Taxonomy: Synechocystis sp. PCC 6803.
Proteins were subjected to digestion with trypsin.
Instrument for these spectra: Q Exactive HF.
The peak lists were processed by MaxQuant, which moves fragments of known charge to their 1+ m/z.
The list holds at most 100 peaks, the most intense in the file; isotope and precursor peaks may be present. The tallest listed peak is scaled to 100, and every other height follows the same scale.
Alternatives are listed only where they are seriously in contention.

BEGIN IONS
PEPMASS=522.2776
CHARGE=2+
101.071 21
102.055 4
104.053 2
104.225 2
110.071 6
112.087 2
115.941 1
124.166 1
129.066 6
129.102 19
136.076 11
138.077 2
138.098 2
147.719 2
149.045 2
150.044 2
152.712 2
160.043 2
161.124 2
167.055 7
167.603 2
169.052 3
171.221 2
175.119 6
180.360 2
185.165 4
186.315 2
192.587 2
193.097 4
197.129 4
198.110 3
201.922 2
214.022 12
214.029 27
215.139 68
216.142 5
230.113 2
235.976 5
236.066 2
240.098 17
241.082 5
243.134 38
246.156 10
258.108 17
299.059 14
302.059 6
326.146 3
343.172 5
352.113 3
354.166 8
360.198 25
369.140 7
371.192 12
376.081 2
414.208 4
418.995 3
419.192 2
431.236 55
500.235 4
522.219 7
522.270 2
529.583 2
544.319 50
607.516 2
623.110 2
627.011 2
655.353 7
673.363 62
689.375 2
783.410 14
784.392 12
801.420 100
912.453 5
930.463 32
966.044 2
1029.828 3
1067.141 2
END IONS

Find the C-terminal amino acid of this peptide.
That is arginine (R).

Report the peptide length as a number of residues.
It contains 9 residues.

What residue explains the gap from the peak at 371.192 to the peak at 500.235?
The match is glutamate (E): gap 129.043, residue mass 129.043.

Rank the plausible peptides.
IEQELANAR
How sure: confident

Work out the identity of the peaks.
y1 = 175.12; y2 = 246.16; y3 = 360.20; y4 = 431.24; y5 = 544.32; y6 = 673.36; y7 = 801.42; y8 = 930.46; b2 = 243.13; b3 = 371.19; b4 = 500.24; y3-NH3 = 343.17; y4-NH3 = 414.21; y6-H2O = 655.35; y7-H2O = 783.41; y7-NH3 = 784.39; y8-H2O = 912.45; b3-NH3 = 354.17; a2 = 215.14; internal EQ-CO = 230.11; internal EQ-H2O = 240.10; internal EQ = 258.11; imm Q = 101.07; imm E = 102.06; imm R-NH3 = 112.09; a2 M+1 = 216.14